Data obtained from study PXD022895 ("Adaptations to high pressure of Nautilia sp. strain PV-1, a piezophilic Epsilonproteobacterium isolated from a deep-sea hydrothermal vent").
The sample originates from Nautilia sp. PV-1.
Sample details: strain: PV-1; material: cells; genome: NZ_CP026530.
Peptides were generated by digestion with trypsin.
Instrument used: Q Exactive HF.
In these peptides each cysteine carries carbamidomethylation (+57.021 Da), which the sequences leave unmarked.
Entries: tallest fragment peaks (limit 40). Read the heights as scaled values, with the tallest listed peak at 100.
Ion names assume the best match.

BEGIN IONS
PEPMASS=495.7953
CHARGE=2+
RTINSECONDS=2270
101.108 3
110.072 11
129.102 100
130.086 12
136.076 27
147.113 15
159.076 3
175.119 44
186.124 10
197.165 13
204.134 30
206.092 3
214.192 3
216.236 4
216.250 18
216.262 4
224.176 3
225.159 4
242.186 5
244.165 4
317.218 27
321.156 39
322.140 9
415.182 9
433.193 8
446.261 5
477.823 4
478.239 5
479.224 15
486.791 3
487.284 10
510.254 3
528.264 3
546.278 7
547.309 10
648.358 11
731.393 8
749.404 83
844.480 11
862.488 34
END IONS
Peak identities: {"147.11": "y1", "204.13": "y2", "317.22": "y3", "446.26": "y4", "547.31": "y5", "648.36": "y6", "749.40": "y7", "862.49": "y8", "242.19": "b2", "844.48": "b8", "129.10": "y1-H2O", "130.09": "y1-NH3", "186.12": "y2-H2O", "731.39": "y7-H2O", "224.18": "b2-H2O", "225.16": "b2-NH3", "101.11": "a1", "214.19": "a2", "486.79": "precursor-H2O(2+)", "487.28": "precursor-NH3(2+)", "433.19": "int(TTTE)"}
Proposed sequence: KLTTTELGK
ID confidence: 99%
Elemental formula: C43H79N11O15 | Monoisotopic mass: 989.5757 Da | Explained intensity: 64% | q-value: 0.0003 | Source protein: ATP-grasp domain-containing protein (NAMH_0703, B9L906) | Protein positions: 217-225 | Observed mass: 989.576 Da